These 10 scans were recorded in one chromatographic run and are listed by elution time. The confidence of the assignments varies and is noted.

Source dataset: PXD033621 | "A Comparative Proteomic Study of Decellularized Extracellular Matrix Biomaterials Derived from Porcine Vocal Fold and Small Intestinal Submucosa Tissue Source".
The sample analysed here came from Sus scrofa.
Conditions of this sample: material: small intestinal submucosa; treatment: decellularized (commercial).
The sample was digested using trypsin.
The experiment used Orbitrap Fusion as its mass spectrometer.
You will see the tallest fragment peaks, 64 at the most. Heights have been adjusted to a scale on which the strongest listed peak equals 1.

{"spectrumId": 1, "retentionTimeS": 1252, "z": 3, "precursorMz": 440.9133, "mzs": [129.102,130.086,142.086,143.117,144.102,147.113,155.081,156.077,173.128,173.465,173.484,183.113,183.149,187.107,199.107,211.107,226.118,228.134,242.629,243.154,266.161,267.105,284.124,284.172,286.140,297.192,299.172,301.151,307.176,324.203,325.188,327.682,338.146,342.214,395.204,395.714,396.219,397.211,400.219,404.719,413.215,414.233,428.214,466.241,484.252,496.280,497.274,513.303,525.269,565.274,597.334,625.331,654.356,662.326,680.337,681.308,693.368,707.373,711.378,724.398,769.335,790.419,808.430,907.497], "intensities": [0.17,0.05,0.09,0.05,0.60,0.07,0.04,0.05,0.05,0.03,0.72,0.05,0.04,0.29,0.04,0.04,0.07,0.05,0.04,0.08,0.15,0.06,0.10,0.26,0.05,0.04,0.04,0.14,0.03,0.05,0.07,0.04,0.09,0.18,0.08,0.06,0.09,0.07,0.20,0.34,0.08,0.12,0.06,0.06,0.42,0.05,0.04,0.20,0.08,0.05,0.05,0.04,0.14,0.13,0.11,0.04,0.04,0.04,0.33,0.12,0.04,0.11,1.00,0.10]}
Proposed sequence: LNK[Carboxymethyl]VPGGLAEHK (medium, 75%)
Fragment assignments:
| m/z | ion |
|---|---|
| 147.11 | y1 |
| 284.17 | y2 |
| 413.22 | y3 |
| 484.25 | y4 |
| 242.63 | y4^2 |
| 597.33 | y5 |
| 299.17 | y5^2 |
| 654.36 | y6 |
| 327.68 | y6^2 |
| 711.38 | y7 |
| 808.43 | y8 |
| 404.72 | y8^2 |
| 907.50 | y9 |
| 228.13 | b2 |
| 414.23 | b3 |
| 513.30 | b4 |
| 724.40 | b7 |
| 129.10 | y1-18 |
| 130.09 | y1-17 |
| 266.16 | y2-18 |
| 395.20 | y3-18 |
| 466.24 | y4-18 |
| 693.37 | y7-18 |
| 790.42 | y8-18 |
| 395.71 | y8-18^2 |
| 211.11 | b2-17 |
| 396.22 | b3-18 |
| 397.21 | b3-17 |
| 199.11 | b3-17^2 |
| 496.28 | b4-17 |
| 325.19 | b6-18^2 |
| 707.37 | b7-17 |
| 155.08 | internal PG |
| 301.15 | internal NK[Carboxymethyl] |
| 338.15 | internal AEH |
| 400.22 | internal NK[Carboxymethyl]V |
| 497.27 | internal NK[Carboxymethyl]VP |
| 525.27 | internal PGGLAE |

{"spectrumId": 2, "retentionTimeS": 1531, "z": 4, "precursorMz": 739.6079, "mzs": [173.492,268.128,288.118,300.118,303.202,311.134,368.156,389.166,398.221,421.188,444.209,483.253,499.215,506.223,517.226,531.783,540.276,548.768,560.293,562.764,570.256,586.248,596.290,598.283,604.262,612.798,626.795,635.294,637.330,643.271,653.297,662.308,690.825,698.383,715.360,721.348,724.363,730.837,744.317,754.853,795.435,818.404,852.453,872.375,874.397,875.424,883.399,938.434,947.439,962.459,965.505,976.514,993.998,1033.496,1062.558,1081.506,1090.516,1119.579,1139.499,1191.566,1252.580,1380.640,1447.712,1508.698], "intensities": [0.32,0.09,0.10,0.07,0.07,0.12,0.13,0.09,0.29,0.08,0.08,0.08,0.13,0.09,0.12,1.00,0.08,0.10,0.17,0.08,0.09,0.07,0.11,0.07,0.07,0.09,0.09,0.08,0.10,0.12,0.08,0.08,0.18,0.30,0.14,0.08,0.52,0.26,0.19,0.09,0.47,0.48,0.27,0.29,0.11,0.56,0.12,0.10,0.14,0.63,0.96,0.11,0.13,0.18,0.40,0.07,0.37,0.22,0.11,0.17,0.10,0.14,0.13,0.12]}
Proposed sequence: GAP[Oxidation]GEKGEGGP[Oxidation]P[Oxidation]GIAGQP[Oxidation]GGTGPP[Oxidation]GPP[Oxidation]GPQGVK (very low, 30%)
Fragment assignments:
| m/z | ion |
|---|---|
| 303.20 | y3 |
| 698.38 | y7 |
| 795.44 | y8 |
| 398.22 | y8^2 |
| 852.45 | y9 |
| 965.51 | y10 |
| 483.25 | y10^2 |
| 1062.56 | y11 |
| 531.78 | y11^2 |
| 1119.58 | y12 |
| 560.29 | y12^2 |
| 1447.71 | y16 |
| 724.36 | y16^2 |
| 994.00 | y22^2 |
| 1139.50 | b13 |
| 570.26 | b13^2 |
| 1252.58 | b14 |
| 626.80 | b14^2 |
| 662.31 | b15^2 |
| 1380.64 | b16 |
| 690.83 | b16^2 |
| 1508.70 | b17 |
| 754.85 | b17^2 |
| 947.44 | b22^2 |
| 715.36 | y16-18^2 |
| 1191.57 | y27-18^2 |
| 938.43 | b22-18^2 |
| 268.13 | internal GPP[Oxidation] |
| 300.12 | internal P[Oxidation]GE |
| 444.21 | internal EKGE |
| 540.28 | internal P[Oxidation]GIAGQ |

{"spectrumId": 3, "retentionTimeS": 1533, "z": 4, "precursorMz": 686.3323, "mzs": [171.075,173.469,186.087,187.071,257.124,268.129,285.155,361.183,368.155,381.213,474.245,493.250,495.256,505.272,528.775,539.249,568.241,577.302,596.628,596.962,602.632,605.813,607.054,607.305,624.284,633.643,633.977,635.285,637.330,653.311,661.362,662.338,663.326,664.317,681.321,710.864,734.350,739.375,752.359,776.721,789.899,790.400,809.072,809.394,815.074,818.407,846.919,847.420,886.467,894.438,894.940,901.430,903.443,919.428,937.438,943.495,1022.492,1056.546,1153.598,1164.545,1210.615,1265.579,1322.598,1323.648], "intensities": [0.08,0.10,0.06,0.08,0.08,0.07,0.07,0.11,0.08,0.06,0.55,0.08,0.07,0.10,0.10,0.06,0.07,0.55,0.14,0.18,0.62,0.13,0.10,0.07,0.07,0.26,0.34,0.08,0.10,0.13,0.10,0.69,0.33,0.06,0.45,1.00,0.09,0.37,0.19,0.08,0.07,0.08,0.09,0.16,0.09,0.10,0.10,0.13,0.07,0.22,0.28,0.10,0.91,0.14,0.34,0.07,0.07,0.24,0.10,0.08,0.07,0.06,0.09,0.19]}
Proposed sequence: unidentified

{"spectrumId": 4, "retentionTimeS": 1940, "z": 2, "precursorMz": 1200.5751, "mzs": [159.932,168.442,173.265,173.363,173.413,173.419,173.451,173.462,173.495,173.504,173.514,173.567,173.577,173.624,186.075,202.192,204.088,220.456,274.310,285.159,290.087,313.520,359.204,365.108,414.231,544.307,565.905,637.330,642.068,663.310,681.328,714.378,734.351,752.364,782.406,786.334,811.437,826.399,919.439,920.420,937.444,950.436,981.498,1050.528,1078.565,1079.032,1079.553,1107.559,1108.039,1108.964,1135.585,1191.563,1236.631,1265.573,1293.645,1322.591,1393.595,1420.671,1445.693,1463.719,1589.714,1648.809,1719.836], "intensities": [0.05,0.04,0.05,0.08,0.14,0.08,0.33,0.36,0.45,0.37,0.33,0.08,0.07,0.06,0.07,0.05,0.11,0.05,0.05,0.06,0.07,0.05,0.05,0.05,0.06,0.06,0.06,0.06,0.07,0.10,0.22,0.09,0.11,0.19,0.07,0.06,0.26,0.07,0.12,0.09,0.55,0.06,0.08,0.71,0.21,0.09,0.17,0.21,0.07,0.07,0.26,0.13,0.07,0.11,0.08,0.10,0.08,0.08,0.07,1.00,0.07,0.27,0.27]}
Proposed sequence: GEGGPP[Oxidation]GIAGQP[Oxidation]GGTGPP[Oxidation]GPP[Oxidation]GP[Oxidation]QGVK (medium, 65%)
Fragment assignments:
| m/z | ion |
|---|---|
| 544.31 | y5 |
| 714.38 | y7 |
| 811.44 | y8 |
| 981.50 | y10 |
| 1078.57 | y11 |
| 1135.59 | y12 |
| 1236.63 | y13 |
| 1293.65 | y14 |
| 1463.72 | y16 |
| 1648.81 | y18 |
| 1719.84 | y19 |
| 1050.53 | y23^2 |
| 1079.03 | y24^2 |
| 1107.56 | y25^2 |
| 681.33 | b8 |
| 752.36 | b9 |
| 937.44 | b11 |
| 1265.57 | b15 |
| 1322.59 | b16 |
| 1589.71 | b19 |
| 414.23 | y4-17 |
| 1445.69 | y16-18 |
| 663.31 | b8-18 |
| 734.35 | b9-18 |
| 919.44 | b11-18 |
| 920.42 | b11-17 |
| 1191.56 | parent-18^2 |
| 285.16 | internal QGV |

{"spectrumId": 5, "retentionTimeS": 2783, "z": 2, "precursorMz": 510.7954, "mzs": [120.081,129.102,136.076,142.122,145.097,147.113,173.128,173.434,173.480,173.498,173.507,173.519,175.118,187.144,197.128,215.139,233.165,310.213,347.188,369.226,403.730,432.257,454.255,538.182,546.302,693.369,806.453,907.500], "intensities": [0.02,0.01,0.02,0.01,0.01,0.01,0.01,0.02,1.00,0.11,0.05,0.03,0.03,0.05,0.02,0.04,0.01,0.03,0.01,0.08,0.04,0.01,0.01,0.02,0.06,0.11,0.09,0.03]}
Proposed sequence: LTLFNAK[Carboxymethyl]R (medium, 75%)
Fragment assignments:
| m/z | ion |
|---|---|
| 175.12 | y1 |
| 432.26 | y3 |
| 546.30 | y4 |
| 693.37 | y5 |
| 347.19 | y5^2 |
| 806.45 | y6 |
| 403.73 | y6^2 |
| 907.50 | y7 |
| 454.26 | y7^2 |
| 215.14 | b2 |
| 197.13 | b2-18 |
| 310.21 | b3-18 |
| 187.14 | a2 |
| 120.08 | Imm-F |

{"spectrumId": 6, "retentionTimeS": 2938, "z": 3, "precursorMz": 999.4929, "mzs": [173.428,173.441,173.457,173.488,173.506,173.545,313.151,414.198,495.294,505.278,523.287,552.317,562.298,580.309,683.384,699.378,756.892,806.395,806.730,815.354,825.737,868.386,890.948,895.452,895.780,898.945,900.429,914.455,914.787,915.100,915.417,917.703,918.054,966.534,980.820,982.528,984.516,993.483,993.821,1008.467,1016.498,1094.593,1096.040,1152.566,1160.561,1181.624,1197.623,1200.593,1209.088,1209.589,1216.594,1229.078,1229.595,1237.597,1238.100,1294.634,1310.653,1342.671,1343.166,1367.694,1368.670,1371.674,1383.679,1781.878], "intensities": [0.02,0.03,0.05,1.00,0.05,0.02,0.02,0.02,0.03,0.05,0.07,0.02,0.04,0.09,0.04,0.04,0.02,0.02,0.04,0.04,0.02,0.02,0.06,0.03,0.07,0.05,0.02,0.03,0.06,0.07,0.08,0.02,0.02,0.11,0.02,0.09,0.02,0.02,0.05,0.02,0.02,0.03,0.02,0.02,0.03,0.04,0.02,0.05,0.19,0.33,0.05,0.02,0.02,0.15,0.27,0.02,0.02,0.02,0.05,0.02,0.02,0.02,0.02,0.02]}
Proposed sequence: GPTGPIGP[Oxidation]P[Oxidation]GPAGQP[Oxidation]GDKGESGAP[Oxidation]GLP[Oxidation]GIAGPR (very low, 35%)
Fragment assignments:
| m/z | ion |
|---|---|
| 683.38 | y7 |
| 966.53 | y10 |
| 1094.59 | y12 |
| 1181.62 | y13 |
| 1310.65 | y14 |
| 1367.69 | y15 |
| 890.95 | y19^2 |
| 1096.04 | y24^2 |
| 1152.57 | y25^2 |
| 1209.09 | y26^2 |
| 1237.60 | y27^2 |
| 1342.67 | y29^2 |
| 914.46 | y30^3 |
| 313.15 | b4 |
| 523.29 | b6 |
| 580.31 | b7 |
| 806.40 | b9 |
| 1216.59 | b14 |
| 1229.08 | y27-17^2 |
| 505.28 | b6-18 |
| 562.30 | b7-18 |
| 1368.67 | b16-18 |
| 495.29 | a6 |
| 552.32 | a7 |
| 993.48 | parent-18^3 |
| 993.82 | parent-17^3 |
| 414.20 | internal P[Oxidation]GDK |
| 914.79 | y30^3 isotope |
| 1209.59 | y26^2 isotope |
| 1238.10 | y27^2 isotope |
| 1343.17 | y29^2 isotope |

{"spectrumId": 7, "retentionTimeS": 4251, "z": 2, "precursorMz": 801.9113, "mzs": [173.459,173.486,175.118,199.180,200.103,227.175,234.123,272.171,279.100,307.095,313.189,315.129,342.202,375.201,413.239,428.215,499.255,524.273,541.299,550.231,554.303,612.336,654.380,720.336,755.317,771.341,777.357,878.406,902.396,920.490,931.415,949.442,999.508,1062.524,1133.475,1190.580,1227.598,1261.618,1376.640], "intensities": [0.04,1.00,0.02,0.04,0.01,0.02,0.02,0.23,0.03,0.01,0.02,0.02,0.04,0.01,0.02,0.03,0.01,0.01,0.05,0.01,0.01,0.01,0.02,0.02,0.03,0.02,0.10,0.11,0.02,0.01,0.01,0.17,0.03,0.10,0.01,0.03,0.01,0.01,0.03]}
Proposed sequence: LLDAQLATGGIM[Dioxidation]DPR (fairly high, 90%)
Fragment assignments:
| m/z | ion |
|---|---|
| 175.12 | y1 |
| 272.17 | y2 |
| 550.23 | y4 |
| 720.34 | y6 |
| 777.36 | y7 |
| 878.41 | y8 |
| 949.44 | y9 |
| 1062.52 | y10 |
| 1190.58 | y11 |
| 1261.62 | y12 |
| 1376.64 | y13 |
| 227.18 | b2 |
| 342.20 | b3 |
| 413.24 | b4 |
| 541.30 | b5 |
| 654.38 | b6 |
| 524.27 | b5-17 |
| 199.18 | a2 |
| 200.10 | internal AQ |
| 313.19 | internal AQL |
| 315.13 | internal DAQ |
| 428.22 | internal LDAQ |

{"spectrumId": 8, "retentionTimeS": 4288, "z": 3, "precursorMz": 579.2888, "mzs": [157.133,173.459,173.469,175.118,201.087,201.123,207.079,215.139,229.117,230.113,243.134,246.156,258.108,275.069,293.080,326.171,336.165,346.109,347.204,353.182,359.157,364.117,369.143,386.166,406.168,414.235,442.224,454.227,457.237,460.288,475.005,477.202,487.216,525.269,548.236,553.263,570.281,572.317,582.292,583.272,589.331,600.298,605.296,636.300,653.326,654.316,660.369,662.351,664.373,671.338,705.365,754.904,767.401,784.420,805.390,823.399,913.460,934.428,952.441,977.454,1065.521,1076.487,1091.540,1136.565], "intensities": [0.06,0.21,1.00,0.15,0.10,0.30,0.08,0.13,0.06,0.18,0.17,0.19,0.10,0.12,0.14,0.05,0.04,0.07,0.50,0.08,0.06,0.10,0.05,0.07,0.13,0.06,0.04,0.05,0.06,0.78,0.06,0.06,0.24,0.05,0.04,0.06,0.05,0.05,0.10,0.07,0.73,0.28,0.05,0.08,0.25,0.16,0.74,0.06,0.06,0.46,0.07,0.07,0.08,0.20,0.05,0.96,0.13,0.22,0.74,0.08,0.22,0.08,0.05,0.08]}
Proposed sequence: TQEQLALEM[Dioxidation]AELTAR (fairly high, 90%)
Fragment assignments:
| m/z | ion |
|---|---|
| 175.12 | y1 |
| 246.16 | y2 |
| 347.20 | y3 |
| 460.29 | y4 |
| 589.33 | y5 |
| 660.37 | y6 |
| 823.40 | y7 |
| 952.44 | y8 |
| 1065.52 | y9 |
| 1136.57 | y10 |
| 230.11 | b2 |
| 359.16 | b3 |
| 487.22 | b4 |
| 600.30 | b5 |
| 671.34 | b6 |
| 784.42 | b7 |
| 913.46 | b8 |
| 1076.49 | b9 |
| 805.39 | y7-18 |
| 934.43 | y8-18 |
| 582.29 | b5-18 |
| 583.27 | b5-17 |
| 653.33 | b6-18 |
| 654.32 | b6-17 |
| 767.40 | b7-17 |
| 201.09 | internal AE |
| 215.14 | internal LT |
| 243.13 | internal LE |
| 258.11 | internal QE |
| 275.07 | internal EM[Dioxidation]-18 |
| 293.08 | internal EM[Dioxidation] |
| 346.11 | internal EM[Dioxidation]A-18 |
| 364.12 | internal EM[Dioxidation]A |
| 386.17 | internal QEQ |
| 406.17 | internal LEM[Dioxidation] |
| 477.20 | internal ALEM[Dioxidation] |

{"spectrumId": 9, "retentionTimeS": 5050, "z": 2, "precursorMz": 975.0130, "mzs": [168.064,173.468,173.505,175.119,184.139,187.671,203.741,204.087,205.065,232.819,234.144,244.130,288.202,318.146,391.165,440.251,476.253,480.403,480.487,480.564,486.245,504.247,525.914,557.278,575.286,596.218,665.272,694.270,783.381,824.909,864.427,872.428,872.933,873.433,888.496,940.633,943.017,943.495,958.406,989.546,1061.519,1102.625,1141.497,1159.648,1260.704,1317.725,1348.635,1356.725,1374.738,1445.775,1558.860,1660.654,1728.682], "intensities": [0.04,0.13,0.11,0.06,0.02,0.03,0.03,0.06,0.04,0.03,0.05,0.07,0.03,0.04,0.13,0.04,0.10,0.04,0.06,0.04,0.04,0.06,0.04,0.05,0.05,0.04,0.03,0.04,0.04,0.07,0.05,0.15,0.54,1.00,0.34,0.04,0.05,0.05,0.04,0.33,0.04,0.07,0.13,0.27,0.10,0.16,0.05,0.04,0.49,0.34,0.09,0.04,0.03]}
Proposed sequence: SVGM[Oxidation]IAGGTGITPM[Dioxidation]LQVIR (fairly high, 85%)
Fragment assignments:
| m/z | ion |
|---|---|
| 175.12 | y1 |
| 288.20 | y2 |
| 888.50 | y7 |
| 989.55 | y8 |
| 1102.63 | y9 |
| 1159.65 | y10 |
| 1260.70 | y11 |
| 1317.73 | y12 |
| 1374.74 | y13 |
| 1445.78 | y14 |
| 1558.86 | y15 |
| 244.13 | b3 |
| 391.17 | b4 |
| 504.25 | b5 |
| 575.29 | b6 |
| 1061.52 | b12 |
| 1356.73 | y13-18 |
| 440.25 | b5-64 |
| 486.25 | b5-18 |
| 557.28 | b6-18 |
| 476.25 | a5 |
| 943.02 | parent-64^2 |
| 205.07 | internal GM[Oxidation] |
| 318.15 | internal GM[Oxidation]I |

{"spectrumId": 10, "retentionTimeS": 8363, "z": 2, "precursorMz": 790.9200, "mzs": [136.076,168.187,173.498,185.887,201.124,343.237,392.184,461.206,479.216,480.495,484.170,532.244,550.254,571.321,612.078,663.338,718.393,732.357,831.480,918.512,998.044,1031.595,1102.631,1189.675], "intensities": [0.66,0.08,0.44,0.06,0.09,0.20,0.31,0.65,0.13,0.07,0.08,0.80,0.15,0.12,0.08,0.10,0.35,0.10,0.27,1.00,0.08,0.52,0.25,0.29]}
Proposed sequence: [Formyl]-SLYSAISLFNNPVK (fairly high, 85%)
Fragment assignments:
| m/z | ion |
|---|---|
| 343.24 | y3 |
| 571.32 | y5 |
| 718.39 | y6 |
| 831.48 | y7 |
| 918.51 | y8 |
| 1031.60 | y9 |
| 1102.63 | y10 |
| 1189.68 | y11 |
| 392.18 | b3 |
| 479.22 | b4 |
| 550.25 | b5 |
| 663.34 | b6 |
| 461.21 | b4-18 |
| 532.24 | b5-18 |
| 732.36 | b7-18 |
| 201.12 | a2 |
| 136.08 | Imm-Y |